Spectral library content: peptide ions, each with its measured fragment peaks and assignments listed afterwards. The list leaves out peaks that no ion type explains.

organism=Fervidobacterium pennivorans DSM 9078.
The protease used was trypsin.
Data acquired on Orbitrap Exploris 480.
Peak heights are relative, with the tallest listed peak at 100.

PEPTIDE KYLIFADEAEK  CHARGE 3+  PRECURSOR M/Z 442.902
Masse 120.081 Int. 100 imm F / Masse 129.102 Int. 33 y1-H2O / Masse 130.086 Int. 9 y1-NH3 / Masse 136.076 Int. 43 imm Y
Masse 147.113 Int. 16 y1 / Masse 159.076 Int. 2 internal-AD-CO / Masse 187.072 Int. 5 internal-AD / Masse 191.118 Int. 3 internal-FA-CO
Masse 199.180 Int. 3 internal-LI-CO / Masse 201.087 Int. 2 internal-EA / Masse 217.082 Int. 2 internal-DE-CO / Masse 219.113 Int. 1 internal-FA
Masse 227.175 Int. 2 internal-LI / Masse 233.165 Int. 8 internal-IF-CO / Masse 245.077 Int. 2 internal-DE / Masse 249.160 Int. 8 internal-YL-CO
Masse 251.156 Int. 2 b4-NH3++ / Masse 258.145 Int. 3 y2-H2O / Masse 261.158 Int. 2 internal-IF / Masse 276.154 Int. 2 y2
Masse 277.155 Int. 4 internal-YL / Masse 316.114 Int. 2 internal-ADE / Masse 347.193 Int. 3 y3 / Masse 387.239 Int. 2 b3-H2O
Masse 405.255 Int. 3 b3 / Masse 476.233 Int. 2 y4 / Masse 490.341 Int. 2 a4 / Masse 518.333 Int. 5 b4
Masse 591.258 Int. 5 y5 / Masse 662.294 Int. 5 y6 / Masse 665.401 Int. 1 b5
Chance of being right: 99%

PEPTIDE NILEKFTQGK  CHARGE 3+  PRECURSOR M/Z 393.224
Masse 120.081 Int. 44 imm F / Masse 129.102 Int. 100 y1-H2O / Masse 130.087 Int. 17 y1-NH3 / Masse 147.113 Int. 29 y1
Masse 186.123 Int. 7 y2-H2O / Masse 187.108 Int. 6 y2-NH3 / Masse 200.139 Int. 74 a2 / Masse 204.135 Int. 17 y2
Masse 228.135 Int. 14 b2 / Masse 314.184 Int. 6 y3-H2O / Masse 315.168 Int. 9 y3-NH3 / Masse 332.194 Int. 6 y3
Masse 346.191 Int. 6 y6-NH3++ / Masse 354.704 Int. 15 y6++ / Masse 410.222 Int. 31 y7-H2O++ / Masse 419.226 Int. 10 y7++
Masse 433.241 Int. 25 y4 / Masse 475.767 Int. 22 y8++ / Masse 562.295 Int. 5 y5-H2O / Masse 580.310 Int. 33 y5
Masse 708.406 Int. 22 y6 / Masse 819.434 Int. 3 y7-H2O / Masse 837.445 Int. 13 y7
Chance of being right: 99%

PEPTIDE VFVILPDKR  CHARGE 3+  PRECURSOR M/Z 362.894
Masse 120.081 Int. 100 imm F / Masse 158.092 Int. 1 y1-NH3 / Masse 175.119 Int. 17 y1 / Masse 185.165 Int. 34 internal-VI-CO
Masse 199.180 Int. 12 internal-IL-CO / Masse 213.086 Int. 2 internal-PD / Masse 213.160 Int. 26 internal-VI / Masse 219.149 Int. 66 a2
Masse 227.176 Int. 5 internal-IL / Masse 244.129 Int. 2 internal-DK / Masse 247.144 Int. 39 b2 / Masse 258.150 Int. 15 y4++
Masse 286.187 Int. 2 y2-NH3 / Masse 303.214 Int. 69 y2 / Masse 314.692 Int. 9 y5++ / Masse 341.178 Int. 2 internal-PDK
Masse 346.213 Int. 4 b3 / Masse 360.228 Int. 6 internal-FVI / Masse 371.234 Int. 3 y6++ / Masse 401.215 Int. 2 y3-NH3
Masse 418.240 Int. 5 y3 / Masse 420.768 Int. 3 y7++ / Masse 498.265 Int. 4 y4-NH3 / Masse 515.293 Int. 54 y4
Masse 611.354 Int. 2 y5-NH3 / Masse 628.376 Int. 35 y5 / Masse 741.460 Int. 41 y6 / Masse 840.527 Int. 2 y7
Chance of being right: 99%

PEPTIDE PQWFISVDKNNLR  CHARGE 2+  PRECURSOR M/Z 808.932
Masse 120.080 Int. 8 imm F / Masse 175.118 Int. 8 y1 / Masse 198.124 Int. 20 a2 / Masse 226.118 Int. 100 b2
Masse 412.198 Int. 37 b3 / Masse 516.289 Int. 7 y4 / Masse 529.798 Int. 6 y9++ / Masse 531.271 Int. 9 a4
Masse 559.267 Int. 23 b4 / Masse 603.337 Int. 7 y10++ / Masse 644.382 Int. 34 y5 / Masse 696.373 Int. 17 y11++
Masse 751.897 Int. 15 y12-NH3++ / Masse 759.406 Int. 19 y6 / Masse 858.469 Int. 20 y7 / Masse 928.481 Int. 6 y8-NH3
Masse 945.510 Int. 90 y8 / Masse 1058.594 Int. 58 y9 / Masse 1205.664 Int. 56 y10 / Masse 1391.743 Int. 61 y11
Chance of being right: 99%